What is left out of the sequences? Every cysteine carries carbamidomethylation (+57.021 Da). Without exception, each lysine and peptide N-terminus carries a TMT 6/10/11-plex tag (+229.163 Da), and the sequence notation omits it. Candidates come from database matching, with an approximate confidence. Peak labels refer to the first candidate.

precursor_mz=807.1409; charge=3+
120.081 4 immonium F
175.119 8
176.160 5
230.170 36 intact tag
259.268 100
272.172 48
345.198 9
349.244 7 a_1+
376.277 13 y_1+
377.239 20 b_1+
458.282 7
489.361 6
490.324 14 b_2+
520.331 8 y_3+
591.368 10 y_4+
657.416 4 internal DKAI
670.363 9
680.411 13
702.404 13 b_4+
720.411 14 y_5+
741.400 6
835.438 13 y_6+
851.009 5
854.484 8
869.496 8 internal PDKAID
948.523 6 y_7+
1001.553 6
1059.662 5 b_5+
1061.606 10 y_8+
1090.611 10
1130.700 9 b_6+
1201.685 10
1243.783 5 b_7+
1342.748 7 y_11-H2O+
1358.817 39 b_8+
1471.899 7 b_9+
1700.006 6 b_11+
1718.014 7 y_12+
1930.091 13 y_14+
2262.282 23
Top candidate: FLPDKAIDLIDEAGSK
Chance of being right: 0.99
Mods: only the fixed ones | Theoretical neutral mass: 2418.3979 Da | Error: +1.2 ppm | Share of listed intensity explained: 50% | Observed mass: 2418.401 Da | Order taken from the database: P3-D4, G14-S15

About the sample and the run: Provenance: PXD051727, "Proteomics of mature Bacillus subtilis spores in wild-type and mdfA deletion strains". Sample: Bacillus subtilis PY79. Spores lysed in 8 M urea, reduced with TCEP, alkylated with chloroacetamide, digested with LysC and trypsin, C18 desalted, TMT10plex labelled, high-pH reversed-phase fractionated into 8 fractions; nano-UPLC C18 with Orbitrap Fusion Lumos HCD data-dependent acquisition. Sample details: strain: PY79; material: mature spores; extract: high pH reversed-phase peptide fraction; fraction: 5. The proteins were cleaved with trypsin.